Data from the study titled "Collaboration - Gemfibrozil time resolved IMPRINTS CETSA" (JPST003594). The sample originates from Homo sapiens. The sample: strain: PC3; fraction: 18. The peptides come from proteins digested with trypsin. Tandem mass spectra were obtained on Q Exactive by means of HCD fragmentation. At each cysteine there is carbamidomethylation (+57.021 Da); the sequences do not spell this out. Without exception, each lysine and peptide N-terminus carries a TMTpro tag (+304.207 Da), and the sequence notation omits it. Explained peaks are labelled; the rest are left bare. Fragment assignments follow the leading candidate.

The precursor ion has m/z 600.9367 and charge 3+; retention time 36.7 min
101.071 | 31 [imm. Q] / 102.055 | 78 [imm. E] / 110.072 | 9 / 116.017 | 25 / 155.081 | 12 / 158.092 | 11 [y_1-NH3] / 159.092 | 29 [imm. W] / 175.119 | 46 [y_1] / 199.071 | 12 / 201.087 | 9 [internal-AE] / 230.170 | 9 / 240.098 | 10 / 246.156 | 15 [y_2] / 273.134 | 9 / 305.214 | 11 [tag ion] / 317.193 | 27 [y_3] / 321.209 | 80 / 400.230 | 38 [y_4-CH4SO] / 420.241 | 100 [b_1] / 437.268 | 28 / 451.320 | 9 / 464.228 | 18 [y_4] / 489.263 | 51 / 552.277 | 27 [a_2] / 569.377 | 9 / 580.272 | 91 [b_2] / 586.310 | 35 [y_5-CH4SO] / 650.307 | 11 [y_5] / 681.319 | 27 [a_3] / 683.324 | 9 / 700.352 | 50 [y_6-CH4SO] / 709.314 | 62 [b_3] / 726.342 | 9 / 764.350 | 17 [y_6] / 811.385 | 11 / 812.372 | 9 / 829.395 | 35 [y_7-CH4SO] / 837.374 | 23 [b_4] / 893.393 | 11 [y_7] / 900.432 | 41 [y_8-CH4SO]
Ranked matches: {"DCEQAENWM(+15.99)AAR": "confident"}
PTMs: oxidation on M9 | Molecular formula: C67[13C]7H114N20[15N]2O26S2 | Error: -0.5 ppm | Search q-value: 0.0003 | Protein's organism: Homo sapiens | Precursor neutral mass: 1799.788 Da